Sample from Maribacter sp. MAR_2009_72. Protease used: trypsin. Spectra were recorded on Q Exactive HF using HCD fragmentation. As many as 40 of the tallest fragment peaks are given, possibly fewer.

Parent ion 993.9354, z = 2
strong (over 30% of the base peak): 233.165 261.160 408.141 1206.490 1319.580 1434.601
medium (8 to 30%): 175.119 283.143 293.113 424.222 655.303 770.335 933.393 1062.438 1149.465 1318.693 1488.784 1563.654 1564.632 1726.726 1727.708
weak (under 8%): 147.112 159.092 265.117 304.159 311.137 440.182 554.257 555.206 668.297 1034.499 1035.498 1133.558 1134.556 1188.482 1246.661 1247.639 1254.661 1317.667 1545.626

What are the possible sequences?
LFYEDLGSEYDTSYER
Confidence: very high, 99%

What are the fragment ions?
y1+ at 175.119 | a2+ at 233.165 | b2+ at 261.160 | internal YE-CO at 265.117 | internal FY-CO at 283.143 | internal YE at 293.113 | y2+ at 304.159 | internal FY at 311.137 | internal YED at 408.141 | b3+ at 424.222 | internal FYE at 440.182 | y4+ at 554.257 | internal FYED at 555.206 | y5+ at 655.303 | b5+ at 668.297 | y6+ at 770.335 | y7+ at 933.393 | y8+ at 1062.438 | y9+ at 1149.465 | y10-H2O+ at 1188.482 | y10+ at 1206.490 | y11+ at 1319.580 | y12+ at 1434.601 | y13-H2O+ at 1545.626 | y13+ at 1563.654 | y14+ at 1726.726

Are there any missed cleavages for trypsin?
No, none.